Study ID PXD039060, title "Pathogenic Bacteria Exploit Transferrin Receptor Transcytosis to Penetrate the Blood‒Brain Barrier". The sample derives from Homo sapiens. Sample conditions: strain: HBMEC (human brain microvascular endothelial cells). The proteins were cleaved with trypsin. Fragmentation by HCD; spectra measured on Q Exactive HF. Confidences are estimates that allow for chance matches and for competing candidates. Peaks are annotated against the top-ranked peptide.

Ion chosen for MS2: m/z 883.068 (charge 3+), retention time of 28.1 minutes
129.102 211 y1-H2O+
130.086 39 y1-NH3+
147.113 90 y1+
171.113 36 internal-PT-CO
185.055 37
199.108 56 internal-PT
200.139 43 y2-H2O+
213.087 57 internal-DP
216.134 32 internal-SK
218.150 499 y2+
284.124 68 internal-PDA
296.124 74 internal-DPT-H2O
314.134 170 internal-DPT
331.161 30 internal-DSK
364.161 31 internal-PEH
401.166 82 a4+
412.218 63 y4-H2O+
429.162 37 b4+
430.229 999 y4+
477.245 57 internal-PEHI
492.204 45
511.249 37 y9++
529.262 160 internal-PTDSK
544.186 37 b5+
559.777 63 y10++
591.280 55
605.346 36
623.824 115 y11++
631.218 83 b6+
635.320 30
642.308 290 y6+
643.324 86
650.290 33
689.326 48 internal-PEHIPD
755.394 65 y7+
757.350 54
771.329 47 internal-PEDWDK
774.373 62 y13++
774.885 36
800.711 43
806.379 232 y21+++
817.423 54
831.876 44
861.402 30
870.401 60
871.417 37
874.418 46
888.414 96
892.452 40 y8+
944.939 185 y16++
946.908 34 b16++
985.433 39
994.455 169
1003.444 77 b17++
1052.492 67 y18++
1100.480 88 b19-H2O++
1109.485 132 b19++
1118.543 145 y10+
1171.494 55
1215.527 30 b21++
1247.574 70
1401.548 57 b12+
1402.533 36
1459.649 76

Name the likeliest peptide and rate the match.
* DDPTDSKPEDWDKPEHIPDPDAK	99%